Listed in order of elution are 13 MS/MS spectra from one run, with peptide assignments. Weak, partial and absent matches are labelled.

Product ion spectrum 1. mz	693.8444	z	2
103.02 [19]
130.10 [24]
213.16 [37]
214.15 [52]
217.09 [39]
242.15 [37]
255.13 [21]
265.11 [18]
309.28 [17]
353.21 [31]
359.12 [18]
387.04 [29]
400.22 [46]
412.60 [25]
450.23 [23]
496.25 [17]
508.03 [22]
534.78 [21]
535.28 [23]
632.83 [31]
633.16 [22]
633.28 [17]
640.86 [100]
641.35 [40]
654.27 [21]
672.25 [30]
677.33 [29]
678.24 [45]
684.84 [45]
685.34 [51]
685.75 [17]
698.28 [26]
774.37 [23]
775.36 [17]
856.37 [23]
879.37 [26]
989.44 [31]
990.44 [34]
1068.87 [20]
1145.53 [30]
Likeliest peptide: QIGVNTMENPQR
Chance of being right: 0.90
Precursor mass error: +1.5 ppm | Matched intensity: 27% | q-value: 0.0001 | Protein match: Potassium transporter Trk (trkA, I3R3G1)
Interpreted peaks: a2 = 214.15; b2 = 242.15; p-H2O^2 = 684.84; p-NH3^2 = 685.34; y6 = 774.37; b8-NH3 = 856.37; y8 = 989.44; y8 M+1 = 990.44; y10 = 1145.53

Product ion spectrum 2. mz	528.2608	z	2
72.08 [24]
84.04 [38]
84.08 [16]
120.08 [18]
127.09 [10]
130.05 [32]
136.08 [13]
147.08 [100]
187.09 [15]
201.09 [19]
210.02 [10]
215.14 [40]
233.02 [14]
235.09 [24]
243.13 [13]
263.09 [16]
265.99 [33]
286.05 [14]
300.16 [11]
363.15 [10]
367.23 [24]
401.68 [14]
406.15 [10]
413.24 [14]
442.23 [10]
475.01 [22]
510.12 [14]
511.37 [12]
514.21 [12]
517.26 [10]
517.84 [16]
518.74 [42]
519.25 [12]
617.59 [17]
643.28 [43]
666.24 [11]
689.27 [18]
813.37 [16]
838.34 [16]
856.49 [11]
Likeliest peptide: EIAVSMYDK
Chance of being right: 0.70
Alternatives: something else (confidence 0.30)
Interpreted peaks: immonium V = 72.08; immonium E-H2O = 84.04; immonium Y = 136.08; a2 = 215.14; b2 = 243.13; b4 = 413.24; p-H2O^2 = 519.25; y5 = 643.28; y7 = 813.37

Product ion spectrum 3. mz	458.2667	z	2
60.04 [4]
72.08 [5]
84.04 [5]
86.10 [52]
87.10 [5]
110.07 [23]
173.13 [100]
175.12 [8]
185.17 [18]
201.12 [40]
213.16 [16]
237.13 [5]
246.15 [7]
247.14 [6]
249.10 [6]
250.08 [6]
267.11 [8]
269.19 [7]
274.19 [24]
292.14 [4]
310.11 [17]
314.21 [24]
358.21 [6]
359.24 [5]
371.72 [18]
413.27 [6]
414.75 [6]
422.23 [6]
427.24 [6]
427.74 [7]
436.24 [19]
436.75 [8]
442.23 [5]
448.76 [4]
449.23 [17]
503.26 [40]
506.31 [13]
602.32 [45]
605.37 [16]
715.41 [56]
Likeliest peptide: SLLVNDVR
Chance of being right: 0.99
Precursor mass error: +0.3 ppm | Matched intensity: 68% | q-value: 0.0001 | Protein match: Small ribosomal subunit protein uS9 (rps9P, I3R8A3)
Interpreted peaks: a1 = 60.04; immonium V = 72.08; immonium L/I = 86.10; a2 = 173.13; y1 = 175.12; int(LV-CO) = 185.17; b2 = 201.12; int(LV) = 213.16; y2 = 274.19; b3 = 314.21; y6^2 = 358.21; b4 = 413.27; y7^2 = 414.75; int(LVND) = 442.23; y4 = 503.26; y5 = 602.32; y6 = 715.41

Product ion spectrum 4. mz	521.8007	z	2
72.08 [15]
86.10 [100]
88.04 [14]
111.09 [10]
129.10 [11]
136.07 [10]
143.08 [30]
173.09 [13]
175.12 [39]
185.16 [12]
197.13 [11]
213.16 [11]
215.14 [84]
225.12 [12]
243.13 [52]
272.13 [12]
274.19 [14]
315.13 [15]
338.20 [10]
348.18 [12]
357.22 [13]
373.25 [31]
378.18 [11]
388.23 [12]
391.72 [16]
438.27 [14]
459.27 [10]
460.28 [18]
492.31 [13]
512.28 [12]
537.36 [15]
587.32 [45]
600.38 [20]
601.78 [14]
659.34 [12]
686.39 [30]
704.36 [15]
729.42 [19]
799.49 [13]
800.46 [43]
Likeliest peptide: ELAENIVVR
Chance of being right: 0.99
Precursor mass error: +4.8 ppm | Matched intensity: 52% | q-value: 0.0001
Interpreted peaks: immonium V = 72.08; immonium L/I = 86.10; y1 = 175.12; a2 = 215.14; b2-H2O = 225.12; b2 = 243.13; y2 = 274.19; int(AEN) = 315.13; y3 = 373.25; y5 = 600.38; y6 = 729.42; y7 = 800.46

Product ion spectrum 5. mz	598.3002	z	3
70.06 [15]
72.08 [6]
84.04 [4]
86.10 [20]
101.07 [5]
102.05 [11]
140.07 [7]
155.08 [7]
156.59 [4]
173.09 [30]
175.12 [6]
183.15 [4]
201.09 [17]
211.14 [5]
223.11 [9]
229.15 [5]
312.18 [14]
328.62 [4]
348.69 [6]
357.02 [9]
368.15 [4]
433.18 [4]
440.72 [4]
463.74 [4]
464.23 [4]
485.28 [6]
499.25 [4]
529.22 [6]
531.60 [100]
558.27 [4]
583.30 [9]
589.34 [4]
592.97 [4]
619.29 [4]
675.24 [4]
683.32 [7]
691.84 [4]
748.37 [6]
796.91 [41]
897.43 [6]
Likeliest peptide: AEPLEQQATELGVDHR
Chance of being right: 0.99
Precursor mass error: +2.0 ppm | Matched intensity: 75% | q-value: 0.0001 | Protein match: Saccharopine dehydrogenase (HFX_6053, I3RAC0)
Interpreted peaks: immonium P = 70.06; immonium V = 72.08; immonium E-H2O = 84.04; immonium L/I = 86.10; immonium Q = 101.07; immonium E = 102.05; y2^2 = 156.59; a2 = 173.09; y1 = 175.12; b2 = 201.09; y2 = 312.18; y6^2 = 348.69; y8^2 = 463.74; y9^2 = 499.25; y14^3 = 531.60; y5 = 583.30; y12-NH3^2 = 683.32; y12^2 = 691.84; y13^2 = 748.37; y14^2 = 796.91

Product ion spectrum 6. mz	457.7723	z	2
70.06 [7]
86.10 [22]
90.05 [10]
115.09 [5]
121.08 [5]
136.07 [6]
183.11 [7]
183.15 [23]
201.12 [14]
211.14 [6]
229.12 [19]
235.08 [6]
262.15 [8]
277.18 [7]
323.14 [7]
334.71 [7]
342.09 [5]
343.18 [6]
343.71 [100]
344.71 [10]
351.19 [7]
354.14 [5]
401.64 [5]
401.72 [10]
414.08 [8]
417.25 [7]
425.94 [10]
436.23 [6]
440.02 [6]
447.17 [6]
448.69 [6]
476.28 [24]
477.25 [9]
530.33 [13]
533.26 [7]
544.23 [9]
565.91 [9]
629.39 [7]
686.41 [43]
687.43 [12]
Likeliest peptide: LDPLTISR
Chance of being right: 0.75
Alternatives: something else (confidence 0.25)
Interpreted peaks: immonium P = 70.06; immonium L/I = 86.10; int(PL-CO) = 183.15; a2 = 201.12; int(PL) = 211.14; b2 = 229.12; y2 = 262.15; y6-H2O^2 = 334.71; y6^2 = 343.71; y4 = 476.28; y6 = 686.41

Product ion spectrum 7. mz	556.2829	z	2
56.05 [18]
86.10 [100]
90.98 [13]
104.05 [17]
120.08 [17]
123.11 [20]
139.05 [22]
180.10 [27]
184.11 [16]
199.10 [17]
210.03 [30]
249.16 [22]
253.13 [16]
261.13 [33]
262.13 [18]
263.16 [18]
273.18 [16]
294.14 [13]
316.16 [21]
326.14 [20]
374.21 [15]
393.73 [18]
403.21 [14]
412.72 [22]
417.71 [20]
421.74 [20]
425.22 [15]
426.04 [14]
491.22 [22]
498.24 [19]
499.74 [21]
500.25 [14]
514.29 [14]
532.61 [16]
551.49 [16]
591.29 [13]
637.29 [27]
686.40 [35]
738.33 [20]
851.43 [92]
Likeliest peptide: LM[Oxidation]LTDEAFR
Chance of being right: 0.90
Precursor mass error: +12.0 ppm | Matched intensity: 42% | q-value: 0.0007 | Protein match: Propionyl-CoA carboxylase, biotin carboxylase and biotin-carboxyl carrier subunit (pccA, I3R7G3)
Interpreted peaks: immonium L/I = 86.10; immonium M = 104.05; immonium F = 120.08; b2 = 261.13; b3 = 374.21; y7-NH3^2 = 417.71; y8-NH3^2 = 491.22; y8^2 = 499.74; y5 = 637.29; y6 = 738.33; y7 = 851.43

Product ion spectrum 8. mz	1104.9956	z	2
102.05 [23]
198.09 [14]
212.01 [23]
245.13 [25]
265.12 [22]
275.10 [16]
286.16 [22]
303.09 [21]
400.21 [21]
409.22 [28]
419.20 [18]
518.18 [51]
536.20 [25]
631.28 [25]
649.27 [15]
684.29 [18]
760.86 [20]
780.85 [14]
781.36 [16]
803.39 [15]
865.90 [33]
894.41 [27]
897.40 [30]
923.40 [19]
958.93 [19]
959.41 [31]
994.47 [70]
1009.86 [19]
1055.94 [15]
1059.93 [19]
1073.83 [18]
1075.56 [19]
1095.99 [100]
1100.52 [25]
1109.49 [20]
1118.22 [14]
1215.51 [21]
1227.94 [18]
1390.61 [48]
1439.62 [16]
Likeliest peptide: EYEGGIAVGSHDPEMIDYAR
Chance of being right: 0.99
Precursor mass error: -1.2 ppm | Matched intensity: 60% | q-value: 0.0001 | Protein match: proline dehydrogenase (yusM, I3R1E5)
Interpreted peaks: a1 = 102.05; a2 = 265.12; b2-H2O = 275.10; y3 = 409.22; b5-H2O = 518.18; b5 = 536.20; b6-H2O = 631.28; b6 = 649.27; y14^2 = 780.85; y16^2 = 865.90; y17^2 = 894.41; y7 = 897.40; y18^2 = 958.93; y8 = 994.47; p-H2O^2 = 1095.99; b11 = 1100.52; y9 = 1109.49; b12 = 1215.51; y12 = 1390.61

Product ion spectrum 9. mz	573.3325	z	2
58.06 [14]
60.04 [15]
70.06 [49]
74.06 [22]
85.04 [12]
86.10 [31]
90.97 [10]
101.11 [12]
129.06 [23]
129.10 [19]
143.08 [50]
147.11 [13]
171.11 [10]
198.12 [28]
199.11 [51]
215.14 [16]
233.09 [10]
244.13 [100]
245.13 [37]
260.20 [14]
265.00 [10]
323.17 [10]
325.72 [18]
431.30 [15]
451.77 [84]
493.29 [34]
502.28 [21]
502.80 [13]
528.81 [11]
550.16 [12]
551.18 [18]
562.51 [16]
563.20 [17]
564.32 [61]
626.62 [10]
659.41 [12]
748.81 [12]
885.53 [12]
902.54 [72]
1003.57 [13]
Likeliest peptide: AATPFVEGLLK
Chance of being right: 0.90
Precursor mass error: +1.1 ppm | Matched intensity: 69% | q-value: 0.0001 | Protein match: Uracil phosphoribosyltransferase (upp, I3R8S6)
Interpreted peaks: immonium P = 70.06; immonium T = 74.06; immonium L/I = 86.10; immonium K = 101.11; y1-H2O = 129.10; b2 = 143.08; y1 = 147.11; int(GL) = 171.11; int(TP) = 199.11; b3 = 244.13; int(PF) = 245.13; y2 = 260.20; b4-H2O = 323.17; y8^2 = 451.77; y9-H2O^2 = 493.29; y10-H2O^2 = 528.81; p-H2O^2 = 564.32; y8 = 902.54; y9 = 1003.57

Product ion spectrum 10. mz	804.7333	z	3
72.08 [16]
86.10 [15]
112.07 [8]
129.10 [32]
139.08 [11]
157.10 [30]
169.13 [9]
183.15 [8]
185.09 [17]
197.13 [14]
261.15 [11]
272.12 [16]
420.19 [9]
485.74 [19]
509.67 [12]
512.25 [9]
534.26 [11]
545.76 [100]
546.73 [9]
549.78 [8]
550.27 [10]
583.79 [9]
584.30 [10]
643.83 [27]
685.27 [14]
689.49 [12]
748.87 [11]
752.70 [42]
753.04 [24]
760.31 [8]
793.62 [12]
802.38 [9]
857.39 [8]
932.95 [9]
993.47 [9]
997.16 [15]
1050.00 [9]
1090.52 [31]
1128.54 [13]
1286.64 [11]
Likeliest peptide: GVPSSFAEHTLPVPFNDEEAIR
Chance of being right: 0.60
Alternatives: something else (confidence 0.40)
Interpreted peaks: immonium V = 72.08; immonium L/I = 86.10; a2 = 129.10; b2-H2O = 139.08; b2 = 157.10; int(VP-CO) = 169.13; int(PS) = 185.09; int(VP) = 197.13; int(PSS) = 272.12; y9^2 = 545.76; y11^2 = 643.83; y8 = 993.47; y9 = 1090.52; y20^2 = 1128.54; y11 = 1286.64

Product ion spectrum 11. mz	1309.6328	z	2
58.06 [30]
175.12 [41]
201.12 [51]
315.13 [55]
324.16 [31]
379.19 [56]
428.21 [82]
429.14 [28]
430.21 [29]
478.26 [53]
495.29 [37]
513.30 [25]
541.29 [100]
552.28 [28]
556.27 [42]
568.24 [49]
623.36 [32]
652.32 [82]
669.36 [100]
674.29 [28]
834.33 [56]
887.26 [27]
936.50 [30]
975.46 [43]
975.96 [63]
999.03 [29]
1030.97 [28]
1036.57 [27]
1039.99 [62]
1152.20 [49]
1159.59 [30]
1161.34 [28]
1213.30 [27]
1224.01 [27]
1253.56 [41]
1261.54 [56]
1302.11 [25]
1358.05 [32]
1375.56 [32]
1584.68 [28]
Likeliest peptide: LNEAIQPGLVNTDQGWWGSDYVR
Chance of being right: 0.90
Precursor mass error: -1.9 ppm | Matched intensity: 42% | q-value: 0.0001
Interpreted peaks: y1 = 175.12; int(NEA) = 315.13; b4 = 428.21; a5 = 513.30; b5 = 541.29; y4 = 552.28; b6-NH3 = 652.32; b6 = 669.36; b9 = 936.50; y17^2 = 975.46; y17^2 M+1 = 975.96; y18-NH3^2 = 1030.97; y10 = 1253.56

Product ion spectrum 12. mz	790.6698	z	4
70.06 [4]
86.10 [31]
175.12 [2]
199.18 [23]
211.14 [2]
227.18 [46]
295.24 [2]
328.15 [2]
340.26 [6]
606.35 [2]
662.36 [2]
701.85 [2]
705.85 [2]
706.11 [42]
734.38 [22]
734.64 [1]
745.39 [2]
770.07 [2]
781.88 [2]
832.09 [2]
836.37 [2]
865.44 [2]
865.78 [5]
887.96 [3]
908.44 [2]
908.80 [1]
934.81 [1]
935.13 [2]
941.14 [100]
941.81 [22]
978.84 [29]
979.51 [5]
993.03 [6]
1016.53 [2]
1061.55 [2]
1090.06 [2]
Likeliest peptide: ILLPETWQGHPLGLDYDQERPQIATLR
Chance of being right: 0.90
Precursor mass error: -0.4 ppm | Matched intensity: 37% | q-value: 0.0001 | Protein match: NADH dehydrogenase, subunit CD (Ubiquinone) (nuoCD, I3R386)
Interpreted peaks: immonium P = 70.06; immonium L/I = 86.10; y1 = 175.12; a2 = 199.18; b2 = 227.18; int(PET) = 328.15; b3 = 340.26; y10^2 = 606.35; y17^3 = 662.36; y24^4 = 705.85; y12^2 = 745.39; y22^3 = 865.44; y22^3 M+1 = 865.78; y15^2 = 887.96; y17^2 = 993.03; y18^2 = 1061.55; y19^2 = 1090.06

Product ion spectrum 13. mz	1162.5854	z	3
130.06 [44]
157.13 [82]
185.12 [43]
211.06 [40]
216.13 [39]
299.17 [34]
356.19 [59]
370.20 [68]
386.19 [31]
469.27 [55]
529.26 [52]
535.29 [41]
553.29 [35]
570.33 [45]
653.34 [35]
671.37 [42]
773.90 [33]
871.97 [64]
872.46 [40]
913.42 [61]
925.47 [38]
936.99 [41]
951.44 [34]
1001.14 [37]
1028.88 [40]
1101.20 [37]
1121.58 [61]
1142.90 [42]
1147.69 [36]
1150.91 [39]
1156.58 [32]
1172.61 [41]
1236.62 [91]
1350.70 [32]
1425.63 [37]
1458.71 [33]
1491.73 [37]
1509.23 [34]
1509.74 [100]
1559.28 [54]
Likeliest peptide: ALGQVTTDDIETGDVVEPVYVEELRDPEVGIK
Chance of being right: 0.90
Precursor mass error: -3.4 ppm | Matched intensity: 46% | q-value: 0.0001
Interpreted peaks: a2 = 157.13; b2 = 185.12; b4 = 370.20; b5 = 469.27; b6-NH3 = 553.29; b6 = 570.33; b7 = 671.37; y13^2 = 773.90; y15^2 = 871.97; y20^2 = 1121.58; p-H2O^3 = 1156.58; y22^2 = 1236.62; y24^2 = 1350.70; y26^2 = 1458.71; y27^2 = 1509.23; y27^2 M+1 = 1509.74

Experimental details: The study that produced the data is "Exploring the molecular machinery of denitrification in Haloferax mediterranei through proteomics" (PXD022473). Sample origin: Haloferax mediterranei ATCC 33500. The proteins underwent trypsin digestion. Fragmentation method: CID.